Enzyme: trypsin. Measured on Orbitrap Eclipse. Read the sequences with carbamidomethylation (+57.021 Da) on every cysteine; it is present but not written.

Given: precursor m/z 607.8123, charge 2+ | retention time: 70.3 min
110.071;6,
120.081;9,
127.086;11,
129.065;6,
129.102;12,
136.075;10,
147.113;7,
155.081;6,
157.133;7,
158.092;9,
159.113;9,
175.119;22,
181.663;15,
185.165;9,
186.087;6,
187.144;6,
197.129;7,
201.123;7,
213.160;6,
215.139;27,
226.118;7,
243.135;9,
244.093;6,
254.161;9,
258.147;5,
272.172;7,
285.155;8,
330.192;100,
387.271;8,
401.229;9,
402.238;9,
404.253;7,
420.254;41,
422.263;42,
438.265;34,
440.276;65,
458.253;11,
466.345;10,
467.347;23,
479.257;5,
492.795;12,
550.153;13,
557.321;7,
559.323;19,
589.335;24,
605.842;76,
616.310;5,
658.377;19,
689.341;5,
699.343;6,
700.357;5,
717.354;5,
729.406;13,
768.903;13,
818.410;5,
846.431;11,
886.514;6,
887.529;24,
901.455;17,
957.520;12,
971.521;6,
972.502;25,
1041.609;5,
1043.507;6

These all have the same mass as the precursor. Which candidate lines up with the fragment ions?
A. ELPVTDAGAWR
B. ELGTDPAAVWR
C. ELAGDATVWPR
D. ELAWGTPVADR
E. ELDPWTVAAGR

Option: C; peptide: ELAGDATVWPR.

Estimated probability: 99%
Peak labels: 215.14 a2; 972.50 y9; 175.12 y1; 658.38 y5; 901.46 y8; 729.41 y6; 458.25 y3; 254.16 y2-H2O; 158.09 y1-NH3; 243.14 b2; 557.32 y4; 272.17 y2